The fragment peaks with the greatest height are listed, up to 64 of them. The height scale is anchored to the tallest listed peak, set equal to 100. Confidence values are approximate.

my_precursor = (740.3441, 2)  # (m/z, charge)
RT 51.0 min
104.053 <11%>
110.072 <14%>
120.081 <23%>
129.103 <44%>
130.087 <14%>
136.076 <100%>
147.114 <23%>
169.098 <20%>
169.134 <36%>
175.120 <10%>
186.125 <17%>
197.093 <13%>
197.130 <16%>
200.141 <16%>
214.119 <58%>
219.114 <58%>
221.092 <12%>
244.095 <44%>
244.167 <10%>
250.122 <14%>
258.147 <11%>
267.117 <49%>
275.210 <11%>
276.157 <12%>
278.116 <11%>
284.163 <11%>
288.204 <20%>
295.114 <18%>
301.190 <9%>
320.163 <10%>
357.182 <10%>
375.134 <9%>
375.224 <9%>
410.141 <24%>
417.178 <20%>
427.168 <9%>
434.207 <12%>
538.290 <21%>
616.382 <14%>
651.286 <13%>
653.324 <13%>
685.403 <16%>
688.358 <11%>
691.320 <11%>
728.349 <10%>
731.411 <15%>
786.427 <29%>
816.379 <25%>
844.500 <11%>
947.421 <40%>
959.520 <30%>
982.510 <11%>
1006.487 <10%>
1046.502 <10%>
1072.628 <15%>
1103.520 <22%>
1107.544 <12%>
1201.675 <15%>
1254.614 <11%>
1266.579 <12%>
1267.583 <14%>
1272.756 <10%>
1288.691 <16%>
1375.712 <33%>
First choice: VNYGVMYDYVEK
ID confidence: fairly high
Mods: none
Chemical formula: C68H98N14O21S
Calculated mass: 1478.6752 Da
Mass error: -1.0 ppm
Matched intensity: 42%
Bonds covered: 10 of 11
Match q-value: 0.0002
Taxon: Saccharomyces cerevisiae
Assigned peaks:
136.076  Imm-Y
214.119  b2
129.103  y1-H2O
947.421  y7
816.379  y6
410.141  internal-MYD
147.114  y1
1103.520  y9
538.290  y4
417.178  b4-NH3
186.125  a2
130.087  y1-NH3
1267.583  y10 isotope
197.093  b2-NH3
653.324  y5
434.207  b4
276.157  y2
1266.579  y10
258.147  y2-H2O
104.053  Imm-M
320.163  internal-YGV
1046.502  y8
375.224  y3

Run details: The sample was sourced from Saccharomyces cerevisiae. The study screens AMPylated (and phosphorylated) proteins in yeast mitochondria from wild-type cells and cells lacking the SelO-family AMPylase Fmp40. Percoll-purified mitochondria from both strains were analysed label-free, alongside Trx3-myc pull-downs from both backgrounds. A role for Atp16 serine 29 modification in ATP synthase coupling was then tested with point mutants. Protease for the digest: trypsin. MS2 fragmentation method: HCD.